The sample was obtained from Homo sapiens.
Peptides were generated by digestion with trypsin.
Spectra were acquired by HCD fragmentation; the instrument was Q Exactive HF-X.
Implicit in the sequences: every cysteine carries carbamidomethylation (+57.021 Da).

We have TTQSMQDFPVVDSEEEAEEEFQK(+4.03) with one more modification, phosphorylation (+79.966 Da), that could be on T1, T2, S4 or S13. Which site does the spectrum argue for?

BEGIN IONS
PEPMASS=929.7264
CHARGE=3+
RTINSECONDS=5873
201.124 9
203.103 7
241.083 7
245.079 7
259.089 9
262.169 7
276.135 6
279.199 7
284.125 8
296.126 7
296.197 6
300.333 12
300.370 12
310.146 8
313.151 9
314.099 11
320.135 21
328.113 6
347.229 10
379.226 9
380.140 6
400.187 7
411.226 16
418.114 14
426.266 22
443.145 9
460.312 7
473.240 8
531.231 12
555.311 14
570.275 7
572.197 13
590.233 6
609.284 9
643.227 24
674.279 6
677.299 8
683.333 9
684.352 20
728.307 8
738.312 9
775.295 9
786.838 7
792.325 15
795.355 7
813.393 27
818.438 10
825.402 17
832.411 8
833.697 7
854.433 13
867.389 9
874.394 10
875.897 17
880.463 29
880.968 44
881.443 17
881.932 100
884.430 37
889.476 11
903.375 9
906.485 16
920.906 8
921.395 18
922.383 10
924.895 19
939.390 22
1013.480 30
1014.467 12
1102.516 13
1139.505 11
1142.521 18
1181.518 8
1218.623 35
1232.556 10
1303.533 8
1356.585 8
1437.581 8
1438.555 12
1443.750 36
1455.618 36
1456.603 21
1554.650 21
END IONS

The ion evidence from b7 at 792.325, y15²⁺ at 924.895 and b8 at 939.390 matches a modified S13 and not a modification on S4. b7 at 792.325, y15²⁺ at 924.895 and b8 at 939.390 can be explained by S13 but not by T2. b7 at 792.325, y15²⁺ at 924.895 and b8 at 939.390 can be explained by S13 but not by T1. The location is S13: TTQSMQDFPVVDS(+79.97)EEEAEEEFQK(+4.03).

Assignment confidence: 99%
Ions assigned: 884.430 [y7], 1455.618 [y12-H3PO4], 1013.480 [y8], 813.393 [y6], 426.266 [y3], 939.390 [b8], 684.352 [y5], 924.895 [y15²⁺], 921.395 [b8-H2O], 1142.521 [y9], 875.897 [y15-H3PO4²⁺], 411.226 [int(PVVD)], 792.325 [b7], 555.311 [y4], 1438.555 [y11], 531.231 [b5-H2O], 775.295 [b7-NH3], 313.151 [b3-H2O], 677.299 [b6], 728.307 [y12-H3PO4²⁺], 279.199 [y2], 203.103 [b2], 262.169 [y2-NH3], 400.187 [b4-H2O], 296.197 [int(PVV)]